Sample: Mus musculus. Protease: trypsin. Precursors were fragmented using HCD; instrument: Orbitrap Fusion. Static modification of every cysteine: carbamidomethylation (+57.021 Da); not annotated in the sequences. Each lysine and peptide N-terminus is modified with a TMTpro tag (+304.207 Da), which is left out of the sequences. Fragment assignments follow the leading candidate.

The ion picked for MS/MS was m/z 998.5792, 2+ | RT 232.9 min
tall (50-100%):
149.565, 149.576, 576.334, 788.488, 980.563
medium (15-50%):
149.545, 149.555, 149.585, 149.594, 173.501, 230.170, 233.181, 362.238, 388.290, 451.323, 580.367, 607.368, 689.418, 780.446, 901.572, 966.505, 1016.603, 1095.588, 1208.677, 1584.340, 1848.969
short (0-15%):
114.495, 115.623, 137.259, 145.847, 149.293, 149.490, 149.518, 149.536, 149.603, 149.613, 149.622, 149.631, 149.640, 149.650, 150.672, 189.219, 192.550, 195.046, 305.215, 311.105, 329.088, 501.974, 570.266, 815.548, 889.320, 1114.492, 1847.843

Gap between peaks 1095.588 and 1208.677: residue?
Difference 113.089, in line with leucine or isoleucine (L/I) (residue mass 113.084).

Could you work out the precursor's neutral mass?
The expression (m/z − 1.00728) × 2 evaluates to 1995.144 Da.

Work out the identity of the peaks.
[(305.215, "whole tag"), (362.238, "b1"), (451.323, "y1"), (576.334, "b3"), (580.367, "y2"), (689.418, "b4"), (780.446, "y4"), (788.488, "b5"), (901.572, "b6"), (980.563, "y6"), (1016.603, "b7"), (1095.588, "y7"), (1208.677, "y8")]

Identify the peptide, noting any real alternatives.
GVDLVLN[+0.9840]SLAEEK, 99%

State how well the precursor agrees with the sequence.
Against the calculated m/z of 998.5765, the error is +2.7 ppm.

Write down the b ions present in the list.
b1, b3, b4, b5, b6 and b7.

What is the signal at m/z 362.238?
That's b1 at m/z 362.238, in other words the first residue (G), charge 1+.

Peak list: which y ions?
y1, y2, y4, y6, y7 and y8.